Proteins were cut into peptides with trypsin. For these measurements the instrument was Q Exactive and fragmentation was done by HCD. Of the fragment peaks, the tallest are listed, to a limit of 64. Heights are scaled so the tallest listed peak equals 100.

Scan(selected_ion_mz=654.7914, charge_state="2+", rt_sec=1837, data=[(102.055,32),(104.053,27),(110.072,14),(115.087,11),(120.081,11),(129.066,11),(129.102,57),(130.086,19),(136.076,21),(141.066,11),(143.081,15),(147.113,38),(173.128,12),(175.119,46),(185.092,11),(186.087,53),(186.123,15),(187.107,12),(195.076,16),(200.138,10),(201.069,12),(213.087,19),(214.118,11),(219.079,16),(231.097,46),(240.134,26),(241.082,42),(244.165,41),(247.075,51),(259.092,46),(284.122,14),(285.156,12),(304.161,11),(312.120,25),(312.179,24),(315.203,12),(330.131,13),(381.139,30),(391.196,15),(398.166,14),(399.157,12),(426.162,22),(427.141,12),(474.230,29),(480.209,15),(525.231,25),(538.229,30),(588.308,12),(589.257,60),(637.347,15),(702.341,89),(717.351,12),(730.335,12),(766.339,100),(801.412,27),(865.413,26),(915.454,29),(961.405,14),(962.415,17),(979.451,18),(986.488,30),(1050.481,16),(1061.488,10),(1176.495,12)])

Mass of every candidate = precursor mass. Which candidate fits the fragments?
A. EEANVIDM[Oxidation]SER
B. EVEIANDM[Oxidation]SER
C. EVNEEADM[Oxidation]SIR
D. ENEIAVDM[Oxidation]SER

Answer: A, EEANVIDM[Oxidation]SER. b and y ions matched: 10 for A, 4 for B, 1 for C and 4 for D.

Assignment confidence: firm
Identified fragments: 102.055 a1 | 104.053 imm(M) | 175.119 y1 | 231.097 a2 | 241.082 b2-H2O | 259.092 b2 | 285.156 int. ANV | 304.161 y2 | 312.120 b3-H2O | 330.131 b3 | 391.196 y3 | 426.162 b4-H2O | 427.141 b4-NH3 | 474.230 y4-CH4SO | 525.231 b5-H2O | 538.229 y4 | 589.257 y5-CH4SO | 702.341 y6-CH4SO | 766.339 y6 | 801.412 y7-CH4SO | 865.413 y7 | 915.454 y8-CH4SO | 979.451 y8 | 986.488 y9-CH4SO | 1050.481 y9